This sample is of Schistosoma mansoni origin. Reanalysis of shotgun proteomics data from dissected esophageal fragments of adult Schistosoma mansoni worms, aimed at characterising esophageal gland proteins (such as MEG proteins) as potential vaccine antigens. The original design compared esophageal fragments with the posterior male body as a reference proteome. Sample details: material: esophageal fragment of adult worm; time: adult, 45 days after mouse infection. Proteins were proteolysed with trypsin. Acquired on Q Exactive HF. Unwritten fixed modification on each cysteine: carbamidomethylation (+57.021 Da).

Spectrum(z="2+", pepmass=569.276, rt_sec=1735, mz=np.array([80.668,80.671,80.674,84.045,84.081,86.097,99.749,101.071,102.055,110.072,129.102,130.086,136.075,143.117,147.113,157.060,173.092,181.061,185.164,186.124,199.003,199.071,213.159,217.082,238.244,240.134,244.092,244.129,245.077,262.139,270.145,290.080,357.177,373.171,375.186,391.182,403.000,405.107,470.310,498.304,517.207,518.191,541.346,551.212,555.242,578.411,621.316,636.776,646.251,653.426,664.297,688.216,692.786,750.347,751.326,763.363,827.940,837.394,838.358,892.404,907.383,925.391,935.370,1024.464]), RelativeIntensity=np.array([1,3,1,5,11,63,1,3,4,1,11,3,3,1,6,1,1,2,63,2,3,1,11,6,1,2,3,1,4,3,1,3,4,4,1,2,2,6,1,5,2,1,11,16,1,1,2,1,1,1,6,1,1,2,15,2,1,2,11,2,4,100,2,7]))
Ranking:
  LVSSSLCEDK: 99%
Modified residues: only the fixed ones; Chemical formula: C46H80N12O19S; Calculated monoisotopic mass: 1136.5383 Da; Share of listed intensity explained: 82%; Bonds covered: 9 of 9; Measured neutral mass: 1136.537 Da
Ion assignments:
84.045 immonium E-H2O
84.081 immonium K-NH3
86.097 immonium L/I
102.055 immonium E
129.102 y1-H2O
130.086 y1-NH3
147.113 y1
185.164 a2
213.159 b2
217.082 internal-ED-CO
244.129 y2-H2O
245.077 internal-ED
262.139 y2
290.080 internal-CE
373.171 y3-H2O
375.186 internal-SSSL
391.182 y3
405.107 internal-CED
518.191 internal-LCED
551.212 y4
664.297 y5
751.326 y6
838.358 y7
907.383 y8-H2O
925.391 y8
1024.464 y9